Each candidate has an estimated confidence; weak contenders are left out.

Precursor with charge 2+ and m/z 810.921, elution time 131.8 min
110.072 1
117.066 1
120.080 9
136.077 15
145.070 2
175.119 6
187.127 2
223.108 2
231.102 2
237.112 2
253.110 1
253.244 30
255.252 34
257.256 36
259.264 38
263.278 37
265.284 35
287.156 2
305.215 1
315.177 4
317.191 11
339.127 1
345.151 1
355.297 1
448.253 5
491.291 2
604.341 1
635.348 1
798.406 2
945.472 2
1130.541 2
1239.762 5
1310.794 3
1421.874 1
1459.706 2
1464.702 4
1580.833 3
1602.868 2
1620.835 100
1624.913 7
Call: (+304.21)-WGSYFIDSVSR
Posterior probability: 0.90
Also possible: none
Modified residues: a TMTpro tag on the N-terminus; Backbone bonds with an ion: 6 of 10; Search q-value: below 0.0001; Neutral mass: 1619.827 Da
Annotation:
110.072 1 n/a
117.066 1 n/a
120.080 9 imm F
136.077 15 imm Y
145.070 2 n/a
175.119 6 y1
187.127 2 n/a
223.108 2 n/a
231.102 2 n/a
237.112 2 n/a
253.110 1 n/a
253.244 30 n/a
255.252 34 n/a
257.256 36 n/a
259.264 38 n/a
263.278 37 n/a
265.284 35 n/a
287.156 2 n/a
305.215 1 intact tag
315.177 4 n/a
317.191 11 n/a
339.127 1 n/a
345.151 1 n/a
355.297 1 n/a
448.253 5 y4
491.291 2 b1
604.341 1 n/a
635.348 1 b3
798.406 2 b4
945.472 2 b5
1130.541 2 y10
1239.762 5 n/a
1310.794 3 n/a
1421.874 1 n/a
1459.706 2 n/a
1464.702 4 n/a
1580.833 3 n/a
1602.868 2 n/a
1620.835 100 precursor
1624.913 7 n/a

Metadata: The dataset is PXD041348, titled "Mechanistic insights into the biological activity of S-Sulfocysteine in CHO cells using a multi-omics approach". Origin (species): Cricetulus griseus. Sample details: run type: fraction series; strain: CHO-K1 GS; material: cells; extract: tryptic peptides, high pH reversed-phase fraction; fraction: fraction 4. The peptides result from digestion with trypsin. The mass spectrometer was timsTOF Pro.